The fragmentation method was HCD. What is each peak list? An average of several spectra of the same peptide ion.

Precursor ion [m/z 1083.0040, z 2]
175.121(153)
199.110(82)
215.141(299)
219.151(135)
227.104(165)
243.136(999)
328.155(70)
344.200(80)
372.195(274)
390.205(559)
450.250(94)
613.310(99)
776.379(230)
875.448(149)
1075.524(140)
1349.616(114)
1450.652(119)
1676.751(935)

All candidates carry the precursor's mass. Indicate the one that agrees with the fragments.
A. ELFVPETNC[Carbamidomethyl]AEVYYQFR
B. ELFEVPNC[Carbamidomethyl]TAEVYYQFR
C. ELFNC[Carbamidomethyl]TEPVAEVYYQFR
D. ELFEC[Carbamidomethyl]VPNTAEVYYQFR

A, sequence ELFVPETNC[Carbamidomethyl]AEVYYQFR.

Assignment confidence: 99%
Matched peaks: 175.121 [y1+]; 450.250 [y3+]; 613.310 [y4+]; 776.379 [y5+]; 875.448 [y6+]; 1075.524 [y8+]; 1349.616 [y10+]; 1450.652 [y11+]; 1676.751 [y13+]; 243.136 [b2+]; 390.205 [b3+]; 372.195 [b3-H2O+]; 215.141 [a2+]; 199.110 [int. PE-CO]; 227.104 [int. PE]; 328.155 [int. PET]; 344.200 [int. FVP]